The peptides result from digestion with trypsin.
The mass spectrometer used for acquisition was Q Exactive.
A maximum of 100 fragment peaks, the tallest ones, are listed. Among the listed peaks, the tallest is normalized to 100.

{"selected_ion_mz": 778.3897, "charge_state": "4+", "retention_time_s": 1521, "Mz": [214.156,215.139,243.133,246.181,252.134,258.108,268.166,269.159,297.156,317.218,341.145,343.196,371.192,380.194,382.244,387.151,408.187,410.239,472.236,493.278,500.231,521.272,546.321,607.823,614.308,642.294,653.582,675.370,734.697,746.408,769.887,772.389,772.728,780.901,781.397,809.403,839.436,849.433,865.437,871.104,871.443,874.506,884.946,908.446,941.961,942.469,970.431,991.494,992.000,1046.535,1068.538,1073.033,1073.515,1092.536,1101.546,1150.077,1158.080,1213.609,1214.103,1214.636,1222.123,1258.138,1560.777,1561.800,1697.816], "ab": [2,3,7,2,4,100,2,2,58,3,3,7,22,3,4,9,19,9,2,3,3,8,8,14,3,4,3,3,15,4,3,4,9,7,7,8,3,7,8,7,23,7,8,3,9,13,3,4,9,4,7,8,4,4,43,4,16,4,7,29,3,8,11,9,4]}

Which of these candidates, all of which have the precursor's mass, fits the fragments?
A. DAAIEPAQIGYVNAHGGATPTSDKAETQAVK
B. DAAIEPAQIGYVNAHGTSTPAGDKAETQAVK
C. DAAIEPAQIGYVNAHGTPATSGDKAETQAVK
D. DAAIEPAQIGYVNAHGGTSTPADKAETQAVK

B: DAAIEPAQIGYVNAHGTSTPAGDKAETQAVK.

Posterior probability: 99%
Identified fragments:
int IE-CO 215.139
int IE 243.133
y2 246.181
b3 258.108
int PAQ 297.156
y3 317.218
int PAGD 341.145
a4 343.196
b4 371.192
int PAQI 410.239
b5 500.231
y5 546.321
y12++ 607.823
y6 675.370
y22+++ 734.697
y7 746.408
y23+++ 772.389
y23+++ iso1 772.728
y16++ 780.901
y16++ iso1 781.397
y17++ 849.433
y26+++ 871.104
y8 874.506
y18++ 884.946
y19++ 941.961
y19++ iso1 942.469
y20++ 991.494
y20++ iso1 992.000
y10 1046.535
y21++ 1073.033
y22-H2O++ 1092.536
y22++ 1101.546
y23++ 1158.080
y24-NH3++ 1213.609
y24-NH3++ iso1 1214.103
y12 1214.636
y24++ 1222.123
y16 1560.777
y17 1697.816